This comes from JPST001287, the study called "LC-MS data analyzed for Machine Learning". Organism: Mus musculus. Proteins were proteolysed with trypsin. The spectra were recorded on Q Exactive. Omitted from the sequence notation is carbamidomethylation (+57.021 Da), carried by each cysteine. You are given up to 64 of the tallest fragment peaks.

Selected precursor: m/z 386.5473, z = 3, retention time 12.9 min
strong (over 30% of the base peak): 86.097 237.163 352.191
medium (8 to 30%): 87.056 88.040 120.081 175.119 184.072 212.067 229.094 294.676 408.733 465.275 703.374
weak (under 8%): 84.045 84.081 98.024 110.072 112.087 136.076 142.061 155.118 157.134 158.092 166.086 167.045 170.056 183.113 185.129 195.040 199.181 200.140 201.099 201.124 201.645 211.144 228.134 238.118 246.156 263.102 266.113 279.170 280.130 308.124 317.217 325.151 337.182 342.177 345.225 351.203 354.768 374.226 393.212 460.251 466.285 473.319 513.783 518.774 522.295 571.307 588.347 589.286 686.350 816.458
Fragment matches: 175.119 = y(1) | 246.156 = y(2) | 201.645 = y(3)²⁺ | 473.319 = y(4) | 237.163 = y(4)²⁺ | 588.347 = y(5) | 294.676 = y(5)²⁺ | 703.374 = y(6) | 352.191 = y(6)²⁺ | 816.458 = y(7) | 408.733 = y(7)²⁺ | 465.275 = y(8)²⁺ | 522.295 = y(9)²⁺ | 229.094 = b(2) | 342.177 = b(3) | 158.092 = y(1)-NH3 | 686.350 = y(6)-NH3 | 513.783 = y(9)-NH3²⁺ | 212.067 = b(2)-NH3 | 325.151 = b(3)-NH3 | 87.056 = a(1) | 201.099 = a(2) | 200.140 = internal NL-CO | 228.134 = internal NL | 86.097 = imm. L/I | 88.040 = imm. D | 112.087 = imm. R-NH3
Suggested sequence: NNLIDDAK[Dimethyl]AR
Chance of being right: 90%
PTMs: dimethylation on K8; Monoisotopic mass: 1156.6200 Da; Matched intensity: 72%; Backbone bonds with an ion: 9 of 9; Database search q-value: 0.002; Protein match: Peroxisomal coenzyme A diphosphatase NUDT7 (Nudt7, Q99P30); Protein positions: 13-22; Species: Mus musculus; Neutral mass: 1156.620 Da; Order taken from the database: none